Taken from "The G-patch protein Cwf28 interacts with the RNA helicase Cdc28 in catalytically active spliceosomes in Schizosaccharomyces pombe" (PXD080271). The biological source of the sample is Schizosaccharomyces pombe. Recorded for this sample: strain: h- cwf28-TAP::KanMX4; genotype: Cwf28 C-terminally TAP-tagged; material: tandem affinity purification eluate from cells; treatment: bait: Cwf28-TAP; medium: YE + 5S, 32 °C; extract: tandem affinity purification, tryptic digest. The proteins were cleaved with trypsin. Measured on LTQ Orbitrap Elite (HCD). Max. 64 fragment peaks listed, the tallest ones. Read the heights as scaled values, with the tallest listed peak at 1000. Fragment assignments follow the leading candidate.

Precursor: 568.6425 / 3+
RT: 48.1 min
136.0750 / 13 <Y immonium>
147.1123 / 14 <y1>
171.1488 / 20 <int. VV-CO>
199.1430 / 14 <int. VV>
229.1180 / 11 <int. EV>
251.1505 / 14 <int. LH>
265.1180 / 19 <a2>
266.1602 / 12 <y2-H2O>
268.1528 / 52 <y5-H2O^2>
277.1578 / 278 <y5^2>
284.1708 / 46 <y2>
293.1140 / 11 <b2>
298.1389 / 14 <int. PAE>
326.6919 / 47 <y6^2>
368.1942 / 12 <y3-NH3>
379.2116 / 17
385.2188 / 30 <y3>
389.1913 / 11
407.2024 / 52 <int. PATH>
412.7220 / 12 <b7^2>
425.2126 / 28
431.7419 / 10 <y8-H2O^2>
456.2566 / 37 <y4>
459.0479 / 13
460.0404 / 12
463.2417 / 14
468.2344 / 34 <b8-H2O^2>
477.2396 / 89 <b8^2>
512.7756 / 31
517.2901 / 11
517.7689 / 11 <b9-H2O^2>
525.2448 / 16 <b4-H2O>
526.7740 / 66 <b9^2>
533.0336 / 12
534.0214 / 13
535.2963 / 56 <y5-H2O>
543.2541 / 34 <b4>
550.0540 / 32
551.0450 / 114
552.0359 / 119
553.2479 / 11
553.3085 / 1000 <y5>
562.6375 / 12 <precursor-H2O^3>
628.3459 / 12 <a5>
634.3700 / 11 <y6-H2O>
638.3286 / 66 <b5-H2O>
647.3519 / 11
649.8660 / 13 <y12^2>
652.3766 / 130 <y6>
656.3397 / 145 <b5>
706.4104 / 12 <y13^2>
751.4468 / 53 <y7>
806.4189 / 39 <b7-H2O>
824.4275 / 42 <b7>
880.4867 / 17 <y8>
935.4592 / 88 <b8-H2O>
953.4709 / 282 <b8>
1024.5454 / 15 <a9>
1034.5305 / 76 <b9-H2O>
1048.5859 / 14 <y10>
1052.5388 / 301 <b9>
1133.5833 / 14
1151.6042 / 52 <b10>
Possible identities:
* EYLHLPAEVVPATHK: 99%
Modifications: none; Chemical formula: C79H122N20O22; Calculated monoisotopic mass: 1702.9043 Da; Precursor mass error: +0.8 ppm; Matched intensity: 88%; Bonds covered: 12 of 14; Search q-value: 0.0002; Observed mass: 1702.906 Da